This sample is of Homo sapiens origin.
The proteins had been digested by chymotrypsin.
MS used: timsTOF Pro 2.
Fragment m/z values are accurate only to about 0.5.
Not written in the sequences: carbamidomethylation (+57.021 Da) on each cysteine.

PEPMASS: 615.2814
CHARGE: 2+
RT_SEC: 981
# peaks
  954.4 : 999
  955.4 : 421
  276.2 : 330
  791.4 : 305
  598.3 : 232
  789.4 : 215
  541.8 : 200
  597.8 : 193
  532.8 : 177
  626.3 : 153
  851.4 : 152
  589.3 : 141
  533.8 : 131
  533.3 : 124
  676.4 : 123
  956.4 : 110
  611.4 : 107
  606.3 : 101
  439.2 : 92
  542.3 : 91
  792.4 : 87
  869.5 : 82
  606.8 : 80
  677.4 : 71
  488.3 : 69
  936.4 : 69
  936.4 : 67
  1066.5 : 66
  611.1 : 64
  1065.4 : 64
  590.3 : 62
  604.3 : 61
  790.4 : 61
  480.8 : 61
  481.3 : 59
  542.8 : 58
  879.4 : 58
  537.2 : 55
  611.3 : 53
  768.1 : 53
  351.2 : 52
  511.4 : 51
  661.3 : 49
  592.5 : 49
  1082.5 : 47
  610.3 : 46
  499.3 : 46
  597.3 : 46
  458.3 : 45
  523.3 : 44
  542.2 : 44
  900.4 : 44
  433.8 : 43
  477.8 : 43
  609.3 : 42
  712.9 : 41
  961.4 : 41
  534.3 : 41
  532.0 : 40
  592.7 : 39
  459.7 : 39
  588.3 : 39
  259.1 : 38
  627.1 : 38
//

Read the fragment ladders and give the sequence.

The precursor ion at m/z 615.2814 carries charge 2+, so its neutral mass is 1228.548 Da.

y series, read from the C-terminus, starting from water plus a proton (19.018):
y? 351.2: +332.2 = a stretch of undetermined residues
y? 488.3: +137.1 = H
y? 589.3: +101.0 = T
y? 676.4: +87.1 = S
y? 791.4: +115.0 = D
y? 954.4: +163.0 = Y
y? 1082.5: +128.1 = K/Q
Whole peptide (MH+) minus the last y ion: 147.1 = F

The b ladder begins at 1.007 (a proton) and is read from the N-terminus:
b2 276.2: +275.2 = a gap, perhaps C(+57.02) + D, or F + K/Q, or K/Q + M(+15.99)
b3 439.2: +163.0 = Y
b? 879.4: +440.2 = a stretch of undetermined residues
b? 936.4: +57.0 = G
Remaining mass between the last b ion and MH+ - H2O: 275.1 = a gap, perhaps C(+57.02) + D, or F + K/Q, or K/Q + M(+15.99)

So far the sequence reads F(K/Q)YDSTHG[275.1 Da], with masses in place of the unread parts.

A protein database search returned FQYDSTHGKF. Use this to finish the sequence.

275.1: KF, 275.163 by calculation
Peptide mass: 1228.551 Da (calculated).

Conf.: very high, 99%
Peak annotations:
* 259.1 = b2-NH3
* 276.2 = b2
* 351.2 = y3
* 439.2 = b3
* 477.8 = y8++
* 488.3 = y4
* 532.8 = b9++ or y9-H2O++
* 537.2 = b4-NH3
* 541.8 = y9++
* 589.3 = y5
* 590.3 = y5 isotope
* 606.3 = precursor-H2O++
* 676.4 = y6
* 677.4 = y6 isotope
* 791.4 = y7
* 792.4 = y7 isotope
* 851.4 = a7
* 879.4 = b7
* 936.4 = b8
* 954.4 = y8
* 955.4 = y8 isotope
* 1065.4 = y9-NH3
* 1082.5 = y9